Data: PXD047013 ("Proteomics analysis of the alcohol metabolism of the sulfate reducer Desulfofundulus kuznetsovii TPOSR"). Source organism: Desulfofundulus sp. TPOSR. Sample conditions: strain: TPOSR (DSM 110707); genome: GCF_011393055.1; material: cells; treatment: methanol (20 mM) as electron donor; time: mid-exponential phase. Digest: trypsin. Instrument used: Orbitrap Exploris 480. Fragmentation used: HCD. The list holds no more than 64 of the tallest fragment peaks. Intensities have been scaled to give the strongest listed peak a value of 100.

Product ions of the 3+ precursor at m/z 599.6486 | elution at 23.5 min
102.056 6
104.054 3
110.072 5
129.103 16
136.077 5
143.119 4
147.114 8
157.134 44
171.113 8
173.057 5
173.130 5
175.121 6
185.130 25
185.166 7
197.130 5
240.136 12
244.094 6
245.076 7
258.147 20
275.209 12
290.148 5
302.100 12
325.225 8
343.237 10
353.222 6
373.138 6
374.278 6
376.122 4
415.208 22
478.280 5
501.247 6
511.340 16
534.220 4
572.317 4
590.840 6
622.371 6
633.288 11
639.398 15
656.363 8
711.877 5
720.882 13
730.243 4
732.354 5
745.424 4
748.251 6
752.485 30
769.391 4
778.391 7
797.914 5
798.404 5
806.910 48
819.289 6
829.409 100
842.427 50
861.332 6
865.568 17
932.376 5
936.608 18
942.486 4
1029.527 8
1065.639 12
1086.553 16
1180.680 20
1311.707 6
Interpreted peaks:
147.114 → y1 +K
275.209 → y2 +K
374.278 → y3 +V
511.340 → y4 +H
639.398 → y5 +Q
752.485 → y6 +I
865.568 → y7 +I
936.608 → y8 +A
1065.639 → y9 +E
1180.680 → y10 +D
590.840 → y10++
1311.707 → y11 +M
656.363 → y11++
720.882 → y12++ +E
778.391 → y13++ +D
806.910 → y14++ +G
842.427 → y15++ +A
185.130 → b2 +IA
861.332 → b8
932.376 → b9 +A
129.103 → y1-H2O
622.371 → y5-NH3
711.877 → y12-H2O++
769.391 → y13-H2O++
797.914 → y14-H2O++
798.404 → y14-NH3++
157.134 → a2
173.057 → internal GD
244.094 → internal AGD
245.076 → internal DE
302.100 → internal GDE
373.138 → internal AGDE
376.122 → internal DEM
478.280 → internal IQHV
102.056 → immonium E
104.054 → immonium M
110.072 → immonium H
Top hit: IAGDEMDEAIIQHVKK (confident, 99%)
Modifications: none | Elemental formula: C77H129N21O26S | Theoretical neutral mass: 1795.9138 Da | Precursor mass error: +5.6 ppm | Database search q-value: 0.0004 | Order not fixed by the main ion series: none